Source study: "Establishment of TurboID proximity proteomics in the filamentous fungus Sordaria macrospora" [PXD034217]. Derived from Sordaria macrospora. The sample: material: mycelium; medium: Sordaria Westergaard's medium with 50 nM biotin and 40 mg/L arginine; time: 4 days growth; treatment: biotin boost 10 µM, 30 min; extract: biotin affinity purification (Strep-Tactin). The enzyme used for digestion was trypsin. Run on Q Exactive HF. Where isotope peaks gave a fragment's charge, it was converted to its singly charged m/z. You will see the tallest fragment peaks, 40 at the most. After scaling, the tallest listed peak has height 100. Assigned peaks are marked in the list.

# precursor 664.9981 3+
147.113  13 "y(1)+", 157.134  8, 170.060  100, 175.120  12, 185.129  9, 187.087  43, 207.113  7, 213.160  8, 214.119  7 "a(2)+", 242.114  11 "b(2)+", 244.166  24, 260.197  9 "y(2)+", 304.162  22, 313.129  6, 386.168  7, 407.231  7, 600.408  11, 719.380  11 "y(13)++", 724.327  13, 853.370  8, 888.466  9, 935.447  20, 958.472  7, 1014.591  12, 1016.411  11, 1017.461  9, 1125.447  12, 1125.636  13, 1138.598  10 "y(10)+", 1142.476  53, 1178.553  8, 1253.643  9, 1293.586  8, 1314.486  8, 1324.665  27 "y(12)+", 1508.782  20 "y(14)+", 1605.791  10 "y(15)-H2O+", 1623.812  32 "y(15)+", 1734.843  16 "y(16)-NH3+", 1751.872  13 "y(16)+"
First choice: (fo)-NVQDAIADAEQRGEHALK
Confidence: leaning